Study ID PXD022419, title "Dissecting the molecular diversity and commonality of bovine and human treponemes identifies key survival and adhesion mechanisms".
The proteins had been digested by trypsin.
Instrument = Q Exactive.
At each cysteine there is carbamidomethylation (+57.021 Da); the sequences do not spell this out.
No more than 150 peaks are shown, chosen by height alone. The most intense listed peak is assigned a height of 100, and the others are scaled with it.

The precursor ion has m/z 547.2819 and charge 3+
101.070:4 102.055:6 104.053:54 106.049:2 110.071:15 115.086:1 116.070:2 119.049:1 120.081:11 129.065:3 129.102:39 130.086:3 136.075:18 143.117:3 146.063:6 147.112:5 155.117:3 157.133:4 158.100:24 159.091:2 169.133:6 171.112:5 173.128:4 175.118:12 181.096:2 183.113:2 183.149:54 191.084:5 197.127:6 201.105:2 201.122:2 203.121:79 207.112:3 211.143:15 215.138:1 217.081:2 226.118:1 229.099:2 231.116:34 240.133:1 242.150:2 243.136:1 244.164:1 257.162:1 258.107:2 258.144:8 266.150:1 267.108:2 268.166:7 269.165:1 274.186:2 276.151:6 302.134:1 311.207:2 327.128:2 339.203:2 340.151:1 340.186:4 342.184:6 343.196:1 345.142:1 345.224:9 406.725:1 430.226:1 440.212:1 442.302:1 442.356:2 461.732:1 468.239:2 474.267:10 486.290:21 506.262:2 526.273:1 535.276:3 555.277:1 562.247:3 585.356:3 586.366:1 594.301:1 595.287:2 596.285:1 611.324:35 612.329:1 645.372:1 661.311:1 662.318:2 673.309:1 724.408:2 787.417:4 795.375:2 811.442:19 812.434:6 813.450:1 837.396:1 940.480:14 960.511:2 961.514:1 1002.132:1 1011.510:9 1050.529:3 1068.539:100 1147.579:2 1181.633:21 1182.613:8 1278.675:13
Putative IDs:
  MVMPIGAESIHEAVR (confidence 99%)
Modifications: none
Calculated mass: 1638.8222 Da
Precursor mass error: +1.0 ppm
Share of listed intensity explained: 69%
Protein: Enolase (eno, A0AA87NK67)
Measured neutral mass: 1638.824 Da
Residues the ladder does not order: M1-V2
Assignments: {"101.07": "int. GA-CO", "102.06": "Imm-E", "104.05": "Imm-M", "110.07": "Imm-H", "129.07": "int. GA", "143.12": "int. IG-CO", "171.11": "int. IG", "173.13": "int. SI-CO", "175.12": "y1", "183.11": "int. SI-H2O", "183.15": "int. PI-CO", "201.11": "int. MP-CO", "201.12": "int. SI", "203.12": "a2", "211.14": "int. PI", "217.08": "int. ES", "229.10": "int. MP", "231.12": "b2", "242.15": "int. IGA", "257.16": "y2-NH3", "258.11": "int. GAE", "267.11": "int. HE", "268.17": "int. PIG", "274.19": "y2", "339.20": "int. PIGA", "342.18": "int. MPI", "345.14": "int. GAES", "345.22": "y3", "474.27": "y4", "506.26": "y9 2+", "555.28": "int. PIGAES", "594.30": "y5-NH3", "611.32": "y5", "612.33": "y5 13C", "724.41": "y6", "811.44": "y7", "940.48": "y8", "1011.51": "y9", "1050.53": "y10-H2O", "1068.54": "y10", "1181.63": "y11", "1278.68": "y12"}